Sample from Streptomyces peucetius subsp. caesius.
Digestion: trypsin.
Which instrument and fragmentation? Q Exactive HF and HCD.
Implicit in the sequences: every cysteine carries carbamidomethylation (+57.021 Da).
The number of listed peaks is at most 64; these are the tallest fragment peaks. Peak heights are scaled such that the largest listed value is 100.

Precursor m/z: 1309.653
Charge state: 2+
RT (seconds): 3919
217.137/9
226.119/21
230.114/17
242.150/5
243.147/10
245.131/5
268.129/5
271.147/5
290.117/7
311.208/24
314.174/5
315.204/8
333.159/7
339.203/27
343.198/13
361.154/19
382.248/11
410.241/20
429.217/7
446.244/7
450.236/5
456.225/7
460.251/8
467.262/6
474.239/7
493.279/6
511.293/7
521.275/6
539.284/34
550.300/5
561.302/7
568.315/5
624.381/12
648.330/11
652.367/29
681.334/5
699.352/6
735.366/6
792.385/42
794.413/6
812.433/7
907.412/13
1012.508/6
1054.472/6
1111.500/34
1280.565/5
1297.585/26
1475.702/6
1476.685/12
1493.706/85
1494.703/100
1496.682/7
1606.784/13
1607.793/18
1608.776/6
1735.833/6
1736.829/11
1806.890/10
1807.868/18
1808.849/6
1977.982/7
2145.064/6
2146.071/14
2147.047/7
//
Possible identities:
#1 IMTGAPAGLAELPVWGFDGSSTNQAK, high, 99%
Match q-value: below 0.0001
Order not fixed by the main ion series: I1-M2, T3-A5, P6-G8, P13-V14, N23-K26
Fragment assignments: {"1494.703": "y14 iso1", "1493.706": "y14", "792.385": "y8", "539.284": "internal PAGLAE", "1111.500": "y11", "339.203": "internal PAGL", "1297.585": "y12", "226.119": "internal GAP", "410.241": "internal PAGLA", "361.154": "internal MTGA", "1607.793": "y15 iso1", "230.114": "internal TGA", "2146.071": "y21 iso1", "1606.784": "y15", "907.412": "y9", "1476.685": "y14-NH3", "1736.829": "y16 iso1", "648.330": "y6", "1806.890": "y17", "217.137": "a2", "460.251": "y4", "474.239": "b5", "446.244": "a5", "290.117": "internal MTG", "561.302": "y5", "456.225": "b5-H2O", "812.433": "b9", "794.413": "b9-H2O", "699.352": "b8", "1735.833": "y16", "1054.472": "y10", "2145.064": "y21", "735.366": "y7", "1475.702": "y14-H2O", "1012.508": "b11", "1280.565": "y12-NH3", "245.131": "b2", "242.150": "internal AGL", "314.174": "internal LAE", "681.334": "b8-H2O"}